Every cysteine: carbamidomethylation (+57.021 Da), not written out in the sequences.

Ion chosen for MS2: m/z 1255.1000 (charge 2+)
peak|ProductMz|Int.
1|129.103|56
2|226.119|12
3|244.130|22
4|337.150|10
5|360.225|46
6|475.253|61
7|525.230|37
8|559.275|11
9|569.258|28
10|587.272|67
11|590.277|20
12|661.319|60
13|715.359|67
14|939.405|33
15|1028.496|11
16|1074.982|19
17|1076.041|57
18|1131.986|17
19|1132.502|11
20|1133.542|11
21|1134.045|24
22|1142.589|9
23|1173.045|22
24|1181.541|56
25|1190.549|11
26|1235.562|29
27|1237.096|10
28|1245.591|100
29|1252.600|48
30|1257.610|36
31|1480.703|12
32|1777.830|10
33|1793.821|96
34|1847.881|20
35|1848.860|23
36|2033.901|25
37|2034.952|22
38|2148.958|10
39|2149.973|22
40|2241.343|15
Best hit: (+43.01)-AEDKTKPSELDQGKYDADDNVK (confidence 99%)
Bonds covered: 12 of 21
Measured neutral mass: 2508.185 Da
Order taken from the database: A1-E2, K4-K6, P7-E9, Q12-K14, Y15-D16, V21-K22
Annotated peaks:
| m/z | ion |
|---|---|
| 129.103 | y1-H2O |
| 244.130 | int. DK |
| 360.225 | y3 |
| 475.253 | y4 |
| 590.277 | y5 |
| 661.319 | y6 |
| 939.405 | y8 |
| 1076.041 | y19²⁺ |
| 1132.502 | b20²⁺ |
| 1133.542 | y20²⁺ |
| 1134.045 | y20²⁺+i |
| 1142.589 | b10 |
| 1173.045 | b21-H2O²⁺ |
| 1235.562 | y11-NH3 |
| 1252.600 | y11 |
| 1257.610 | b11 |
| 1480.703 | y13 |
| 1793.821 | y16 |
| 1848.860 | b16 |
| 2034.952 | b18 |
| 2149.973 | b19 |

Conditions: Origin (species): Homo sapiens. Enzyme: trypsin. Fragmentation was done with HCD.